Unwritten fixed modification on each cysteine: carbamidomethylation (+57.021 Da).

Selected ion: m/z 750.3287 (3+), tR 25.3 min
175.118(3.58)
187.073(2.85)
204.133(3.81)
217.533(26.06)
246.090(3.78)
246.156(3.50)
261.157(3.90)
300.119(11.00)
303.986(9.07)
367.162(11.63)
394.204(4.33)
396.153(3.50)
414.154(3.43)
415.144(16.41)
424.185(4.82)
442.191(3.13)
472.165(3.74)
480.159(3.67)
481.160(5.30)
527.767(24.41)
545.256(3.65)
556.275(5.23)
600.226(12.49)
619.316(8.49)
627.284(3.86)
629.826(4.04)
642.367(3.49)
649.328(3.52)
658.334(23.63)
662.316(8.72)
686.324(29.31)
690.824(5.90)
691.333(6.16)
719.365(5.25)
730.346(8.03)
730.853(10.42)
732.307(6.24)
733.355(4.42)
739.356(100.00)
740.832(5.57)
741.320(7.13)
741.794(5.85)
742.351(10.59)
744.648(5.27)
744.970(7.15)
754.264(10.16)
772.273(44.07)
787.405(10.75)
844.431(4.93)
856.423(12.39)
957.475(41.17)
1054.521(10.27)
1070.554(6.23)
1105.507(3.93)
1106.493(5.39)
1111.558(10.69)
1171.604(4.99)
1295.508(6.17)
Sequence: GDP[+15.9949]GEDGQPGPDGPP[+15.9949]GPAGTTGQR (very low)
Measured neutral mass: 2247.964 Da
Fragment annotation: y16++ = 739.36, b8+ = 772.27, y10+ = 957.48, y11++ = 527.77, int(DP[+15.9949]GE) = 415.14, int(P[+15.9949]GEDGQ) = 600.23, int(PGPD) = 367.16, int(P[+15.9949]GE) = 300.12, y8+ = 787.41, y12+ = 1111.56, y16-NH3++ = 730.85, y11+ = 1054.52, b8-H2O+ = 754.26, y14++ = 662.32, y6+ = 619.32, y16-H2O++ = 730.35, y15++ = 690.82, p-NH3+++ = 744.65, y12++ = 556.28, y9+ = 844.43, int(PGPDG) = 424.19, y8++ = 394.20, b5+ = 472.17, y1+ = 175.12, int(GE) = 187.07

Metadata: Sample organism: Bos taurus. The sample: material: testes parenchyma. Proteins were cut into peptides with trypsin. Peptides were fragmented with HCD and the spectra were recorded on Q Exactive.